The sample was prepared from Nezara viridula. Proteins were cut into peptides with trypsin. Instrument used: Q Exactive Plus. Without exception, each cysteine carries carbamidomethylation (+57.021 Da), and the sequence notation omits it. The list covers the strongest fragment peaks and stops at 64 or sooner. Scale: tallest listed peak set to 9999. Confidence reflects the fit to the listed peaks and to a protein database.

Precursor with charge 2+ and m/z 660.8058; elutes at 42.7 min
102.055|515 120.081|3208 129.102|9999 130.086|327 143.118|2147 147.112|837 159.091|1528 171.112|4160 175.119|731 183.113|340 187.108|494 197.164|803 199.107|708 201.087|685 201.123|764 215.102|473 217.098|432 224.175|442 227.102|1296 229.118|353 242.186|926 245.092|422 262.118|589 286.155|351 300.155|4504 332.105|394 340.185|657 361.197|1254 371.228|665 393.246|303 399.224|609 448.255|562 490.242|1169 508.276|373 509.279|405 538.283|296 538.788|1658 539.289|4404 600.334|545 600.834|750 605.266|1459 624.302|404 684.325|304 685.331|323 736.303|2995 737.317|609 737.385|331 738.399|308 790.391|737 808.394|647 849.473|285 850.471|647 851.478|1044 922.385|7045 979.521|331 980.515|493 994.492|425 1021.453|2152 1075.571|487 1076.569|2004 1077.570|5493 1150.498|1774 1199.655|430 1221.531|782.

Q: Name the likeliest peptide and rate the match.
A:
1. VAEVWMDEWR - 99%

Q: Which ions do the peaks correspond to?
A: y_6+ at 922.39 | b_3+ at 300.16 | b_2+ at 171.11 | y_5+ at 736.30 | y_7+ at 1021.45 | a_2+ at 143.12 | y_8+ at 1150.50 | imm W at 159.09 | y_4+ at 605.27 | y_2+ at 361.20 | y_3+ at 490.24 | y_9+ at 1221.53 | y_1+ at 175.12 | a_4+ at 371.23 | b_4+ at 399.22 | imm E at 102.06